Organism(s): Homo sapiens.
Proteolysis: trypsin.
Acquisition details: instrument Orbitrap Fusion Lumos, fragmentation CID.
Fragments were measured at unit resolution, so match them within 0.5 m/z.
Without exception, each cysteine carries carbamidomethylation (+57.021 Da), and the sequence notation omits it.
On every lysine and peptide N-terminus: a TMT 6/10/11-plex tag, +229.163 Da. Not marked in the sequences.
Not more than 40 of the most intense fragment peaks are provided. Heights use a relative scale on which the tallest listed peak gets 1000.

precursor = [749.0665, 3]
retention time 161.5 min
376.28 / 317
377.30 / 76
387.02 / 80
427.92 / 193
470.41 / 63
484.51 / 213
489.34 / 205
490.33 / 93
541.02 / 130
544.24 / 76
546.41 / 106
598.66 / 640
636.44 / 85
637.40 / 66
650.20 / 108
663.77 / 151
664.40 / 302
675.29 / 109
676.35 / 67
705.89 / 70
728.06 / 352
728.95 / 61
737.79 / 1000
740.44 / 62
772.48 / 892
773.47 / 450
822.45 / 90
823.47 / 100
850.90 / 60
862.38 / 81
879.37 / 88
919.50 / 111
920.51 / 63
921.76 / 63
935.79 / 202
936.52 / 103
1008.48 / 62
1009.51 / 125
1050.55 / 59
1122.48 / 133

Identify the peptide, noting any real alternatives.
AAVMHDILDMM[+15.9949]PEGIK
Est. probability: 95%
Competing matches: none found

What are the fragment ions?
376.28 y1, 489.34 y2, 546.41 y3, 675.29 y4, 772.48 y5, 387.02 y5(2+), 919.50 y6, 1050.55 y7, 822.45 y12(2+), 427.92 b6(2+), 484.51 b7(2+), 541.02 b8(2+), 598.66 b9(2+), 663.77 b10(2+), 737.79 b11(2+), 850.90 b13(2+), 935.79 b15(2+), 377.30 y1 iso1, 773.47 y5 iso1, 920.51 y6 iso1

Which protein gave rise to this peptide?
Pre-mRNA-processing-splicing factor 8 (PRPF8, Q6P2Q9), residues 687 to 702.

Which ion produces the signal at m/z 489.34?
The peak at m/z 489.34 comes from y2, that is, the last 2 residues (IK), charge 1+.

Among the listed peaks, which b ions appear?
b6, b7, b8, b9, b10, b11, b13 and b15.

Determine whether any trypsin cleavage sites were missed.
No site was missed.